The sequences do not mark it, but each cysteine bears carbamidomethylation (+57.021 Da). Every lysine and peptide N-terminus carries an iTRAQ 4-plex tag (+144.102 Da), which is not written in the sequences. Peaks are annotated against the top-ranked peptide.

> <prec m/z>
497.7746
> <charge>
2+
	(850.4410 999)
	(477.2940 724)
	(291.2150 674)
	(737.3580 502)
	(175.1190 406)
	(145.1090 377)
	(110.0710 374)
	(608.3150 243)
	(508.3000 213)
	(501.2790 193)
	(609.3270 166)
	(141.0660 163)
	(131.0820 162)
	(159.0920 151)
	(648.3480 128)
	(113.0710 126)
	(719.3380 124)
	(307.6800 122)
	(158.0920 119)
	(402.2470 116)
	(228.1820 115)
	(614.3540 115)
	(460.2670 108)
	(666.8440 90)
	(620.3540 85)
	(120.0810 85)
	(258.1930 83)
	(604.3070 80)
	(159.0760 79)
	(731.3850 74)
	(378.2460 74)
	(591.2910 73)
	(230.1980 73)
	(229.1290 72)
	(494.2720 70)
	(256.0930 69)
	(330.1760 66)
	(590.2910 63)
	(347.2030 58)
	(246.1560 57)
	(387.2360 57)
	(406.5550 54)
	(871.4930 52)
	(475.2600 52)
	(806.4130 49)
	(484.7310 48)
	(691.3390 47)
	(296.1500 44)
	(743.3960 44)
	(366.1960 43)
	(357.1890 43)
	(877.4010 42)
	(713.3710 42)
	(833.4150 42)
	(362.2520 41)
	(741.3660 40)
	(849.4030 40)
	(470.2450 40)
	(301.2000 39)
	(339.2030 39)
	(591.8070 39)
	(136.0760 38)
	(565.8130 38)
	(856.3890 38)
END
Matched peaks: 175.1190 = y1 | 246.1560 = y2 | 347.2030 = y3 | 494.2720 = y4 | 608.3150 = y5 | 737.3580 = y6 | 258.1930 = b1 | 387.2360 = b2 | 501.2790 = b3 | 648.3480 = b4 | 158.0920 = y1-17 | 229.1290 = y2-17 | 330.1760 = y3-17 | 591.2910 = y5-17 | 296.1500 = y5-17^2+ | 731.3850 = b5-18 | 230.1980 = a1 | 620.3540 = a4 | 120.0810 = imm. F | 145.1090 = tag ion
Candidate sequences:
1) LENFTAR: almost certain
Calculated mass: 993.5365 Da
Precursor error: -1.9 ppm
Bond coverage: 6 of 6
Source protein: Aquaporin-7 (Aqp7, O54794)
Position in protein: 272-278
Taxon: Mus musculus
Observed mass: 993.535 Da
Residues whose order the peaks leave open: none

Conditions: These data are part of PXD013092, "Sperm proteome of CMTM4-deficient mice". The sample comes from Mus musculus. The digest was prepared with trypsin. Instrument | Q Exactive.